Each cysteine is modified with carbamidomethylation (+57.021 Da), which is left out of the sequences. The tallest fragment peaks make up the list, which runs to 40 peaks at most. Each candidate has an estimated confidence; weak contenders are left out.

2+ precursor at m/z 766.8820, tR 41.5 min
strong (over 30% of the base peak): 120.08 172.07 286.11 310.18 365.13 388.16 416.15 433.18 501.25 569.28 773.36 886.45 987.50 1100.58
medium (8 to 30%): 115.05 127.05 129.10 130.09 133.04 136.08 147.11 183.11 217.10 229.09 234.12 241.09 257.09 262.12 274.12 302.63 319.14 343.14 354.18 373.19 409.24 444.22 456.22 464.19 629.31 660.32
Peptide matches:
  GGGNFLTIGFCVYK	very strong, 99%
Mods: only the fixed ones | Formula: C71H105N17O19S | Calculated monoisotopic mass: 1531.7493 Da | Mass error: +0.1 ppm | Bonds covered: 11 of 13 | Species: Echinococcus multilocularis
Ion assignments: y1 = 147.11, y2 = 310.18, y3 = 409.24, y4 = 569.28, y6 = 773.36, y7 = 886.45, y8 = 987.50, y9 = 1100.58, b2 = 115.05, b3 = 172.07, b4 = 286.11, b5 = 433.18, y1-18 = 129.10, y1-17 = 130.09, b5-17 = 416.15, b7-18 = 629.31, internal-GGN = 229.09, internal-NF-28 = 234.12, internal-NF = 262.12, internal-GNF = 319.14, internal-GFC = 365.13, internal-GFCV = 464.19, Imm-F = 120.08, Imm-C(cam) = 133.04, Imm-Y = 136.08

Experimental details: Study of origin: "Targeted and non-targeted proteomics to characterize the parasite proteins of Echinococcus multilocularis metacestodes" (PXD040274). The sample originates from Echinococcus multilocularis. Proteins were digested with trypsin. The experiment used HCD for fragmentation.